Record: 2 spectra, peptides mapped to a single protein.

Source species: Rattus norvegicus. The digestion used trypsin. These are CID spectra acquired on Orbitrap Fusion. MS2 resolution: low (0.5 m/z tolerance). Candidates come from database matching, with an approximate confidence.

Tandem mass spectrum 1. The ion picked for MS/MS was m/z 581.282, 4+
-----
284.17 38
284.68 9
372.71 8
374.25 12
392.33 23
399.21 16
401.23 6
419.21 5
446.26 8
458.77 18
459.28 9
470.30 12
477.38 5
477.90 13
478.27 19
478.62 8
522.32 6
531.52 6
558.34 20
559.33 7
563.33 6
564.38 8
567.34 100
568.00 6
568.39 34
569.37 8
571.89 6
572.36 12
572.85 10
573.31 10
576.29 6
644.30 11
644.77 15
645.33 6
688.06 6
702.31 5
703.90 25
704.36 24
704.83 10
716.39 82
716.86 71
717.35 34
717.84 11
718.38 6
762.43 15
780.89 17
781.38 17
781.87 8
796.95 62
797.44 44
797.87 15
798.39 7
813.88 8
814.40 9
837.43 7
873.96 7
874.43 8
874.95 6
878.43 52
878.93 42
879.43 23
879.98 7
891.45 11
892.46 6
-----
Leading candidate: [iTRAQ8plex]-SPSWEPFRDWYPAHSR
Confidence: very high
Marked peaks:
- 399.21: y3+
- 470.30: y4+
- 567.34: y5+
- 284.17: y5++
- 458.77: y7++
- 716.39: y11++
- 478.27: y11+++
- 780.89: y12++
- 873.96: y13++
- 392.33: b1+
- 576.29: b3+
- 762.43: b4+
- 891.45: b5+
- 703.90: b9++
- 796.95: b10++
- 878.43: b11++
- 558.34: b3-H2O+
- 559.33: b3-H2O+ 13C
- 892.46: b5+ 13C

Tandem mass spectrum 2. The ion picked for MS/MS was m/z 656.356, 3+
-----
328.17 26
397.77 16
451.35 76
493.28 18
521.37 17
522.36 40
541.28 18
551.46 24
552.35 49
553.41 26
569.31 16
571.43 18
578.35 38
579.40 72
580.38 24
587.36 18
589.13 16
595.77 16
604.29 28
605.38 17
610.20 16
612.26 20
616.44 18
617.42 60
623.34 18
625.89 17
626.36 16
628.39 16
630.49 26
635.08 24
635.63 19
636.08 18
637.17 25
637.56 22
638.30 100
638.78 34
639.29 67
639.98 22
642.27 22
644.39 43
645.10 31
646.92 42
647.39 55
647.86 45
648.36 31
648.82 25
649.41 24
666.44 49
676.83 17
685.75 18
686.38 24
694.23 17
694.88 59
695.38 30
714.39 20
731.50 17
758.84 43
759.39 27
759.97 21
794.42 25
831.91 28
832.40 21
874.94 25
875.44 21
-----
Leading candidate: [iTRAQ8plex]-AQIGGPESEQSGAK[iTRAQ8plex]
Confidence: very high
Marked peaks:
- 451.35: y1+
- 522.36: y2+
- 579.40: y3+
- 666.44: y4+
- 794.42: y5+
- 647.39: y10++
- 617.42: b3+
- 731.50: b5+
- 587.36: b9++
- 694.88: b11++
- 758.84: b13++
- 578.35: b9-H2O++
- 714.39: b5-NH3+ or b12-H2O++
- 580.38: y3+ 13C

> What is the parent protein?
Heat shock protein beta-1 (Hspb1, P42930).

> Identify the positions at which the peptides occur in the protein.
SPSWEPFRDWYPAHSR (13-28), AQIGGPESEQSGAK (193-206).

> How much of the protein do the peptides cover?
That is 30 of 206 residues, so 15%.